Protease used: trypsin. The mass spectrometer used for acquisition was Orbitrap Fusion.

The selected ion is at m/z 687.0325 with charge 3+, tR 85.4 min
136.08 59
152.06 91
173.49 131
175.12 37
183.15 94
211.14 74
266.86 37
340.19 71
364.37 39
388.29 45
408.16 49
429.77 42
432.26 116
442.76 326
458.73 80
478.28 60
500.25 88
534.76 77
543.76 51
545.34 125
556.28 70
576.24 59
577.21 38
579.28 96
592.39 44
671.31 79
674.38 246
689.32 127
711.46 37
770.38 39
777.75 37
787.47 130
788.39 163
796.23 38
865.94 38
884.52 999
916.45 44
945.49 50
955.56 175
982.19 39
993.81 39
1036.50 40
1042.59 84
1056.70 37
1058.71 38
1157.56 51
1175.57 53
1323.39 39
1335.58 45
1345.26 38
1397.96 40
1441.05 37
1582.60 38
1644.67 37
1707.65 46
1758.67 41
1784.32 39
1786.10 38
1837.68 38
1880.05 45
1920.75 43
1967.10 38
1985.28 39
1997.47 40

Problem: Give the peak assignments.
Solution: 175.12 = y1 +R; 432.26 = y4 +GSL; 545.34 = y5 +L; 674.38 = y6 +E; 787.47 = y7 +I; 884.52 = y8 +P; 442.76 = y8 2+; 955.56 = y9 +A; 478.28 = y9 2+; 1042.59 = y10 +S; 576.24 = b5; 689.32 = b6 +I; 788.39 = b7 +V; 916.45 = b8 +Q; 458.73 = b8 2+; 1175.57 = b11 +TSA; 671.31 = b6-H2O; 770.38 = b7-H2O; 500.25 = b9-H2O 2+; 543.76 = b10-H2O 2+; 1157.56 = b11-H2O; 579.28 = b11-H2O 2+; 183.15 = internal-PI-CO; 211.14 = internal-PI; 340.19 = internal-PIE; 136.08 = Imm-Y

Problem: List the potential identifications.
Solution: YSHSTIVQTSAPIELGSLR
Confidence in the match: firm, 99%
Lower-ranked matches: none in contention